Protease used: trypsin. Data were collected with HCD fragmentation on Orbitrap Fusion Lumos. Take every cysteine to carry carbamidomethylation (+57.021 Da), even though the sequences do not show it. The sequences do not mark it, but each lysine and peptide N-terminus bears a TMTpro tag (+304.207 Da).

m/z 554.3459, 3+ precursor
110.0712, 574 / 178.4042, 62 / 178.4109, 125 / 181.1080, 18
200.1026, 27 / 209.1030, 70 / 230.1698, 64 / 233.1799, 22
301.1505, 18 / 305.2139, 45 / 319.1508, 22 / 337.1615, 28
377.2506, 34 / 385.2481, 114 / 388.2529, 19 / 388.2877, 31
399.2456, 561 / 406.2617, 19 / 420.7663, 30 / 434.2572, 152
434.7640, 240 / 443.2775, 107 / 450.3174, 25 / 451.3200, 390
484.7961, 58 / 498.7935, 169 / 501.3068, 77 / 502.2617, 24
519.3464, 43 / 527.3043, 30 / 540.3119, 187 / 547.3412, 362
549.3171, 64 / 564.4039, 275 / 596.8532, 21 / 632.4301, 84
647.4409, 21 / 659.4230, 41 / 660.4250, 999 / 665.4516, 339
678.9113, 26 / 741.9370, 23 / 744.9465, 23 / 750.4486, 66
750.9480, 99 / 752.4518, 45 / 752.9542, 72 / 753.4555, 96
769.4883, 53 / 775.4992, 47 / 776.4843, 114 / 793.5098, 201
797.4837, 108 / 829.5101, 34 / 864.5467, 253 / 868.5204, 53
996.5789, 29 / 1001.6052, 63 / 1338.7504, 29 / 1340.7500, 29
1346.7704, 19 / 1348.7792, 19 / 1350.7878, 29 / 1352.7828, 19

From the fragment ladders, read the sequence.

Precursor record: m/z 554.3459 | charge 3+ | neutral mass 1660.016 Da.

Reading from the C-terminal end, the y series starts at water plus a proton (19.018):
y1 451.3200: +432.3022 = K(+304.21)
y2 564.4039: +113.0839 = L/I
y3 665.4516: +101.0477 = T
y4 793.5098: +128.0582 = Q
y5 864.5467: +71.0369 = A
y6 1001.6052: +137.0585 = H
Intact peptide (MH+) less the final y ion: 659.42 = a stretch of undetermined residues

b ions read from the N-terminal end; the starting point is a proton (1.007):
b1 434.2572: +433.2499 = E with the terminal +304.21
b2 547.3412: +113.0840 = L/I
b3 660.4250: +113.0838 = L/I
b4 797.4837: +137.0587 = H
b5 868.5204: +71.0367 = A
b6 996.5789: +128.0585 = Q
Subtract the last b ion from the whole peptide (MH+, less water): 646.43 = a stretch of undetermined residues

We match the spectrum to EILHAQTLK, calculated mass 1660.017 Da. Caveat: nothing in these steps tells L from I.

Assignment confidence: confident
Peak assignments:
110.0712  immonium H
181.1080  int. HA-CO
200.1026  int. AQ
209.1030  int. HA
301.1505  int. AQT
305.2139  intact tag
337.1615  int. HAQ
388.2529  y4-H2O++
399.2456  b4++
406.2617  a1
434.2572  b1
434.7640  b5++
451.3200  y1
498.7935  b6++
501.3068  y6++
519.3464  a2
540.3119  b7-H2O++
547.3412  b2
549.3171  b7++
564.4039  y2
596.8532  b8-H2O++
632.4301  a3
647.4409  y3-H2O
660.4250  b3
665.4516  y3
769.4883  a4
775.4992  y4-H2O
776.4843  y4-NH3
793.5098  y4
797.4837  b4
864.5467  y5
868.5204  b5
996.5789  b6
1001.6052  y6